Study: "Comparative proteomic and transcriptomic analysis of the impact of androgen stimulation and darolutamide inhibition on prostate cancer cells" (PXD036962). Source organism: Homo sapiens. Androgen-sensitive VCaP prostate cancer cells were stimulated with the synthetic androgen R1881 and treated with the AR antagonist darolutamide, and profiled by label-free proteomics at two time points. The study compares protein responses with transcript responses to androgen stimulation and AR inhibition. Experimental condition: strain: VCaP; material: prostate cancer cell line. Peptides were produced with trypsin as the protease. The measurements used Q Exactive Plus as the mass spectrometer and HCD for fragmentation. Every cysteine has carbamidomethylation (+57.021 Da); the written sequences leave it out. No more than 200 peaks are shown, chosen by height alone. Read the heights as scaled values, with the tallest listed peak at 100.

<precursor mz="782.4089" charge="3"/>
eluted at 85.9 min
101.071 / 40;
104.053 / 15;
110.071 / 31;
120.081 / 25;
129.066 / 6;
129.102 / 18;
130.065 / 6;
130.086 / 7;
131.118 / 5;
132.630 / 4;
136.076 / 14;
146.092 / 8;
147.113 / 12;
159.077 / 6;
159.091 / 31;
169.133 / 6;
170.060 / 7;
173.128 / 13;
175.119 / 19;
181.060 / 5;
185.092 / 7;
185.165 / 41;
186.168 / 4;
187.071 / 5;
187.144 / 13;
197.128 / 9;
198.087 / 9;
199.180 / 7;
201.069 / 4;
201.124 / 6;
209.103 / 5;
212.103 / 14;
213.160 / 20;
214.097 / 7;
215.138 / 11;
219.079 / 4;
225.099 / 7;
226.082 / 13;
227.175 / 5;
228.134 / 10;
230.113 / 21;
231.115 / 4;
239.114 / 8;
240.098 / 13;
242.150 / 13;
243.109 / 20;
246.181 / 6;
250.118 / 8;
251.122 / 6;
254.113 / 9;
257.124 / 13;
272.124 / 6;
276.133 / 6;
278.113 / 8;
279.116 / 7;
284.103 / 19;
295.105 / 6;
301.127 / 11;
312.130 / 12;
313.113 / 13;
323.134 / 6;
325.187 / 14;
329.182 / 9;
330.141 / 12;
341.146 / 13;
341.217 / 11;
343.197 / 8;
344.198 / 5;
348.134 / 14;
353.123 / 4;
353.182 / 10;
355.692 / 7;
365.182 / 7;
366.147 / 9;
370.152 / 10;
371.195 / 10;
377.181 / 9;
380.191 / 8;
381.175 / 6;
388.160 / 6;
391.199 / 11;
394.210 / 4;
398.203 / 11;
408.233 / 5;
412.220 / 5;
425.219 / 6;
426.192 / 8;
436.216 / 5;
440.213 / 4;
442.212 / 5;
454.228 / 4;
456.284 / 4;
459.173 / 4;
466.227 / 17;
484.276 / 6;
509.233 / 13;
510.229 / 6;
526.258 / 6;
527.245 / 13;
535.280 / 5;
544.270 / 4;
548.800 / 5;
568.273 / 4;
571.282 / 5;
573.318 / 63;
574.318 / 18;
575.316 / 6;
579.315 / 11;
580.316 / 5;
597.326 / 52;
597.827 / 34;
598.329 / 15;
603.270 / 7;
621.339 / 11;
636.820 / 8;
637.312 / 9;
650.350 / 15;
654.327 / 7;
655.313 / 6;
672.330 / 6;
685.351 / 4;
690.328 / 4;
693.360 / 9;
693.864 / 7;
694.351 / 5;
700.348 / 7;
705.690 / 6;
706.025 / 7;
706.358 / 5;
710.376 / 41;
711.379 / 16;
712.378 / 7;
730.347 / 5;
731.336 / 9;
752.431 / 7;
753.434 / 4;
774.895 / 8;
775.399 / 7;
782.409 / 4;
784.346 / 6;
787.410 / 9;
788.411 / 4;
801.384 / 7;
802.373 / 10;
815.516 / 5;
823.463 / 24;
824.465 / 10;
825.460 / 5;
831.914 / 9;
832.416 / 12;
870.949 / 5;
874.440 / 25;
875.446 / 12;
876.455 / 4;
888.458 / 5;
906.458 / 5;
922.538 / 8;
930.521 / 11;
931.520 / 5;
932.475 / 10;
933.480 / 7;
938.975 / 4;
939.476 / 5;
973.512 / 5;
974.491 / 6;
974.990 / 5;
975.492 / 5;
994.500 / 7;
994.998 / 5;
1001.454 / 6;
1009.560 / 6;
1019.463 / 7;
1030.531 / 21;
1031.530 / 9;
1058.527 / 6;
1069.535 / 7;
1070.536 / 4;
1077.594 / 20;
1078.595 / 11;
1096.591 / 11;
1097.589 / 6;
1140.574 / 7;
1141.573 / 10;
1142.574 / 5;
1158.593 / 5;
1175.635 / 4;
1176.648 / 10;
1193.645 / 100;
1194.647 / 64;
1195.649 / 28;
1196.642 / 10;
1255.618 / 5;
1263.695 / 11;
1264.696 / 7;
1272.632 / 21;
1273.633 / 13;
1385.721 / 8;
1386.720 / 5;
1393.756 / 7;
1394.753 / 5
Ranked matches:
1) VLQQTLNYINQGVSHALTW(diox)K	fairly confident, 90%
Chemical formula: C105H165N29O32; Monoisotopic mass: 2344.2175 Da; Error: -5.4 ppm; Bond coverage: 18 of 19; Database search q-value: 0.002; From protein: Importin-7 (IPO7, O95373); Taxon: Homo sapiens; Residues the ladder does not order: V1-L2
Assignments: imm(Q) (101.071) | imm(H) (110.071) | y1-H2O (129.102) | y1-NH3 (130.086) | imm(Y) (136.076) | y1 (147.113) | imm(W) (159.091) | a2 (185.165) | a2 13C (186.168) | b2 (213.160) | internal QTL-H2O (325.187) | internal TLN (329.182) | b3 (341.217) | internal QTL (343.197) | y2 (365.182) | internal LNY (391.199) | y6 2+ (394.210) | y3 (466.227) | y10-NH3 2+ (571.282) | y4 (579.315) | y4 13C (580.316) | y11 2+ (636.820) | y5 (650.350) | y12 2+ (693.360) | y12 2+ 13C (693.864) | y13 2+ (774.895) | y13 2+ 13C (775.399) | p 3+ (782.409) | y6 (787.410) | y6 13C (788.411) | y14 2+ (831.914) | y14 2+ 13C (832.416) | y7 (874.440) | y7 13C (875.446) | y7 13C2 (876.455) | y15 2+ (888.458) | y16 2+ (938.975) | y16 2+ 13C (939.476) | y8 (973.512) | y17-NH3 2+ (994.500) | y17-NH3 2+ 13C (994.998) | y9 (1030.531) | y9 13C (1031.530) | y18-NH3 2+ (1058.527) | y10-H2O (1140.574) | y10-NH3 (1141.573) | y10-NH3 13C (1142.574) | y10 (1158.593) | y11 (1272.632) | y11 13C (1273.633) | y12 (1385.721) | y12 13C (1386.720)